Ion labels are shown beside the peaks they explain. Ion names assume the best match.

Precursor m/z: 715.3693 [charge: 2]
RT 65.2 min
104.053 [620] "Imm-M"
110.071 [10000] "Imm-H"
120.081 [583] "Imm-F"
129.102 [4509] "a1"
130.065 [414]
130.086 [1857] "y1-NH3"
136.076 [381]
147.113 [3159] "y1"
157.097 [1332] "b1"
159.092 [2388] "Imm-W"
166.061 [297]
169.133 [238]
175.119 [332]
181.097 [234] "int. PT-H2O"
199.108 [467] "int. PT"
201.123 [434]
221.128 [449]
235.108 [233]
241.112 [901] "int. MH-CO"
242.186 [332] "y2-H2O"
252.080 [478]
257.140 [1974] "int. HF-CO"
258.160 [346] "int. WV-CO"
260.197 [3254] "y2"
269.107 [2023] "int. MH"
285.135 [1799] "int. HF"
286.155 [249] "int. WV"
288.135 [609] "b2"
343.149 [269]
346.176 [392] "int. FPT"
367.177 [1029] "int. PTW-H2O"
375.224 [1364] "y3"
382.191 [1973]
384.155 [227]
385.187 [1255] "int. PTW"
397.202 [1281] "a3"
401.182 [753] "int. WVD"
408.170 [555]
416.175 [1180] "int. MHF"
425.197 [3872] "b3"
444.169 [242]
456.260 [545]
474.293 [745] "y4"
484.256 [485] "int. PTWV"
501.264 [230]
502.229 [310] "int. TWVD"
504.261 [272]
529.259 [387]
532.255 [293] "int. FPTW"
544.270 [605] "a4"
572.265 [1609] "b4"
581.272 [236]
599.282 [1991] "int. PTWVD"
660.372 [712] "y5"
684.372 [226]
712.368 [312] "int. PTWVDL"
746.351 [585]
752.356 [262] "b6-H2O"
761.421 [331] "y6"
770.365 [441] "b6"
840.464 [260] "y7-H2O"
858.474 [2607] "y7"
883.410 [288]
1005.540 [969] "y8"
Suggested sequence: (carb)-IMHFPTWVDLK - 99%
PTMs: carbamylation on the N-terminus
Chemical formula: C68H100N16O16S
Calculated mass: 1428.7224 Da
Bonds covered: 10 of 10
From protein: ATP-dependent RNA helicase DDX1 (DDX1, Q92499)
Residues: 422-432
Taxon: Homo sapiens
Stretches of unproven order: none

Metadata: Organism of origin: Homo sapiens. Experimental condition: clinical group: histologically normal; time: adult; material: CD4+ T cells; extract: basic reversed-phase peptide fractionation; method: basic reversed-phase fractionation, LTQ Orbitrap Velos; fraction: 02. Proteins were subjected to digestion with trypsin. Precursor fragmentation: HCD.